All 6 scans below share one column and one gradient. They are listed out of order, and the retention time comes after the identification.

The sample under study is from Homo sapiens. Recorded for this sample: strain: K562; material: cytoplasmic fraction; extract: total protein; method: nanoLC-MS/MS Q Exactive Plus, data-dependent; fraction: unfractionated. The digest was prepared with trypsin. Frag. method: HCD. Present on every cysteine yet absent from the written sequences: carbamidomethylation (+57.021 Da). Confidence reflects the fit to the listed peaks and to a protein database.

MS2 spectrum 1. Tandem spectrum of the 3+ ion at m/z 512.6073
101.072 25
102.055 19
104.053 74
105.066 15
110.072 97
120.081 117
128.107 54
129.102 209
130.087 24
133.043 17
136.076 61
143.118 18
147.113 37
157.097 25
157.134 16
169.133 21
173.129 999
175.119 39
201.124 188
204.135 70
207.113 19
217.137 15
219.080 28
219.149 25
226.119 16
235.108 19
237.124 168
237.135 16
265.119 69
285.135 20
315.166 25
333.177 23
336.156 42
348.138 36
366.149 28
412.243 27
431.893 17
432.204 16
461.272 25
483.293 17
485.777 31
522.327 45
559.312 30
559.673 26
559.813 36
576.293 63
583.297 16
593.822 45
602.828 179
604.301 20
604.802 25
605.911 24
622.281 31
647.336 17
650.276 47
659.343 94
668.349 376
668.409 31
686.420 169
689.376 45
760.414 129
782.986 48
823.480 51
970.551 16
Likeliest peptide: SIMSFFHPKKEGK
Estimated confidence: 99%
Lower-ranked matches: n/a
Labelled peaks: E immonium 102.055, M immonium 104.053, H immonium 110.072, F immonium 120.081, y1-H2O 129.102, y1-NH3 130.087, y1 147.113, a2 173.129, b2 201.124, y2 204.135, int. SF-CO 207.113, int. MS 219.080, int. SF 235.108, int. FH 285.135, y3-H2O 315.166, y3 333.177, int. MSF-H2O 348.138, int. MSF 366.149, y7++ 412.243, int. FFH 432.204, y4 461.272, int. PKKE 483.293, y8++ 485.777, y9++ 559.312, y9++ 13C 559.813, y10-H2O++ 593.822, y10++ 602.828, y11-H2O++ 659.343, y11++ 668.349, y6-H2O 668.409, y6 686.420, y7 823.480, y8 970.551
Eluted at 54.7 min

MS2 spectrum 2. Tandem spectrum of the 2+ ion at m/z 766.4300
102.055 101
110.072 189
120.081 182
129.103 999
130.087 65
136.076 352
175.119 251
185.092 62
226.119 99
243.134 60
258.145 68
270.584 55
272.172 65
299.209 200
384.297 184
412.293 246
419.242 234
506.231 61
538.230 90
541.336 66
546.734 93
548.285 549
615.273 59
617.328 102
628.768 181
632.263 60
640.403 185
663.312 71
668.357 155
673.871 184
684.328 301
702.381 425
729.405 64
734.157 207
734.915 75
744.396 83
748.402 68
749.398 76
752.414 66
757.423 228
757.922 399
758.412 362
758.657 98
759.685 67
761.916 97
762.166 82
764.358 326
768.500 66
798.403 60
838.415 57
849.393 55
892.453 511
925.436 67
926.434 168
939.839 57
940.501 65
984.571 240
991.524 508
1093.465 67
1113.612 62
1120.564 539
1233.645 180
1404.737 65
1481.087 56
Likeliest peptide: KGLIEVKTDEFPR
Estimated confidence: 99%
Lower-ranked matches: n/a
Labelled peaks: E immonium 102.055, F immonium 120.081, y1 175.119, int. IE 243.134, y2 272.172, b3 299.209, a4 384.297, b4 412.293, y3 419.242, b5 541.336, y4 548.285, y10++ 617.328, b6 640.403, y5 663.312, y11++ 673.871, y12++ 702.381, parent-H2O++ 757.423, parent-NH3++ 757.922, y6 764.358, b7 768.500, y7 892.453, b9 984.571, y8 991.524, b10 1113.612, y9 1120.564, y10 1233.645
Eluted at 60.3 min

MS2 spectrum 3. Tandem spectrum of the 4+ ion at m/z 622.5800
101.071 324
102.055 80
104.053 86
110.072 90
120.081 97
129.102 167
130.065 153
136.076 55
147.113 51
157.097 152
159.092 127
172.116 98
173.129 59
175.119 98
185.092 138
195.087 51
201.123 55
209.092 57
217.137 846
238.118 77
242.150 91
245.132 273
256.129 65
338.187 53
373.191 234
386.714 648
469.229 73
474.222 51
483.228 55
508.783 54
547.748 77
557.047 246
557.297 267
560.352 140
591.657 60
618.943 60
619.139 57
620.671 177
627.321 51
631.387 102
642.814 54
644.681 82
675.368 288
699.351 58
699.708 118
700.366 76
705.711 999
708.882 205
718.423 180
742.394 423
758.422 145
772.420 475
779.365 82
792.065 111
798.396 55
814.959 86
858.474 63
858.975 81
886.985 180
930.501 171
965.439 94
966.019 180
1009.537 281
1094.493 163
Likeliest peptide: MIQPSASGSLVGRENELSAGLSKR
Estimated confidence: 99%
Lower-ranked matches: n/a
Labelled peaks: Q immonium 101.071, E immonium 102.055, M immonium 104.053, int. VG-CO 129.102, int. VG 157.097, int. SL-CO 173.129, y1 175.119, int. PS 185.092, int. SL 201.123, a2 217.137, int. PSA-H2O 238.118, int. IQ 242.150, b2 245.132, int. PSA 256.129, b3 373.191, y5 560.352, y17+++ 591.657, y18+++ 620.671, y6 631.387, y13-NH3++ 700.366, y21+++ 705.711, y13++ 708.882, y7 718.423, y14++ 758.422, y15++ 814.959, y16++ 858.474, y16++ 13C 858.975, y17++ 886.985, y18++ 930.501, y19++ 966.019, y20++ 1009.537
Eluted at 75.4 min

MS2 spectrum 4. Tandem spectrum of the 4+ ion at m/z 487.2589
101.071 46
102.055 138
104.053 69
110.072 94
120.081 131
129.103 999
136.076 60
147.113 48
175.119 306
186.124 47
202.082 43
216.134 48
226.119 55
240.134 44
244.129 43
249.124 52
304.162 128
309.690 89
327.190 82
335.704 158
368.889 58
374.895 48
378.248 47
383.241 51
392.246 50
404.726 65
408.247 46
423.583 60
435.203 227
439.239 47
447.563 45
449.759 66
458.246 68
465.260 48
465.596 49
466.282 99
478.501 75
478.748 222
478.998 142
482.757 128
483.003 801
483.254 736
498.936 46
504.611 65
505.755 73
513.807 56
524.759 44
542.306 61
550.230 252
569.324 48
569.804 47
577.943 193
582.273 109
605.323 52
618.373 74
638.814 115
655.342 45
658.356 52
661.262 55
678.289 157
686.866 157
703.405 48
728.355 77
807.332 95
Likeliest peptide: KRQEKIDKLEQDMER
Estimated confidence: 99%
Lower-ranked matches: n/a
Labelled peaks: Q immonium 101.071, E immonium 102.055, M immonium 104.053, y1 175.119, int. DK-CO 216.134, int. DK 244.129, y2 304.162, b5-NH3++ 327.190, b5++ 335.704, b6-H2O++ 383.241, b6++ 392.246, b10+++ 423.583, y3 435.203, b7++ 449.759, parent-H2O++++ 482.757, parent-NH3++++ 483.003, parent-NH3++++ 13C 483.254, b12+++ 504.611, b8++ 513.807, y8++ 524.759, b4 542.306, y4 550.230, y9++ 582.273, y10++ 638.814, y5-NH3 661.262, y5 678.289, y6 807.332
Eluted at 23.4 min

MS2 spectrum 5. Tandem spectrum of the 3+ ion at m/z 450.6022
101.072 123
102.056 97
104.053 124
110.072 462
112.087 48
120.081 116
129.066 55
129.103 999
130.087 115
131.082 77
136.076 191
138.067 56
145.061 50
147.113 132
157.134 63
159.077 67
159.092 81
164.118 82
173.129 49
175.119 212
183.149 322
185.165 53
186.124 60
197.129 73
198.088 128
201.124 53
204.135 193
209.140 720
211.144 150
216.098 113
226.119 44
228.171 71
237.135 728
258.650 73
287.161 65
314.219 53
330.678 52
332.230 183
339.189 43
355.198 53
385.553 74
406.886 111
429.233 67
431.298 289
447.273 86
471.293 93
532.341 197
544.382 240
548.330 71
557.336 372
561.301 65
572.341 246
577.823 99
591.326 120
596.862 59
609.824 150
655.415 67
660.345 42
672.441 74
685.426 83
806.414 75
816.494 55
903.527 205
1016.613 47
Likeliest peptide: HVPLSGSQIVKGK
Estimated confidence: 99%
Lower-ranked matches: n/a
Labelled peaks: Q immonium 101.072, H immonium 110.072, y1-H2O 129.103, y1-NH3 130.087, int. SG 145.061, y1 147.113, int. LS-CO 173.129, int. PL-CO 183.149, y2-H2O 186.124, int. VP 197.129, int. SQ-H2O 198.088, int. LS 201.124, y2 204.135, a2 209.140, int. PL 211.144, int. SQ 216.098, int. VK 228.171, b2 237.135, b5-H2O++ 258.650, b6-H2O++ 287.161, y3-H2O 314.219, b7-H2O++ 330.678, y3 332.230, int. PLSG 355.198, y4 431.298, b4 447.273, y5 544.382, y11-H2O++ 548.330, y11++ 557.336, b6 591.326, y6-NH3 655.415, b7-H2O 660.345, y6 672.441, b8 806.414, y8 816.494, y9 903.527, y10 1016.613
Eluted at 26.8 min

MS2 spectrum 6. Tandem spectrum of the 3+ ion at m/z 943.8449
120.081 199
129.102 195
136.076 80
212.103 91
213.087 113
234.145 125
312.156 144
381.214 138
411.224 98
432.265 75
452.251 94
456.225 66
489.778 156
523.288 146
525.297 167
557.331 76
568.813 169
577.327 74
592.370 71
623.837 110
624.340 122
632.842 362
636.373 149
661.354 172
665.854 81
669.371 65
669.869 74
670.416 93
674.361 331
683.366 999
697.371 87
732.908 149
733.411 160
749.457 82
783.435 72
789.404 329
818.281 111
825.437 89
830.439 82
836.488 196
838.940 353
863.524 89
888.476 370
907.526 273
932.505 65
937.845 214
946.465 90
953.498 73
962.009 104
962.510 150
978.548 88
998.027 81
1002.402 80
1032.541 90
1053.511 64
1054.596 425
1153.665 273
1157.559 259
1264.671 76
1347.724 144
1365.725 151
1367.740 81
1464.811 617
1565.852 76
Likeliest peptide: KRGIHSAIDASQTPDVVFASILAAFSK
Estimated confidence: 99%
Lower-ranked matches: n/a
Labelled peaks: F immonium 120.081, y1-H2O 129.102, int. PD 213.087, y2 234.145, int. PDV 312.156, y3 381.214, int. PDVV 411.224, b8++ 432.265, y4 452.251, b9++ 489.778, y5 523.288, b10++ 525.297, b11++ 568.813, b5 592.370, b12-H2O++ 623.837, b12-H2O++ 13C 624.340, b12++ 632.842, y6 636.373, b13-H2O++ 674.361, b13++ 683.366, y14++ 732.908, b7-NH3 733.411, y7 749.457, y15++ 783.435, b15++ 789.404, y8 836.488, b16++ 838.940, b8 863.524, b17++ 888.476, y9 907.526, parent-H2O+++ 937.845, b18-NH3++ 953.498, b18++ 962.009, b18++ 13C 962.510, b9 978.548, y10 1054.596, y11 1153.665, b12 1264.671, b13-H2O 1347.724, b13 1365.725, y14 1464.811, y15 1565.852
Eluted at 181.2 min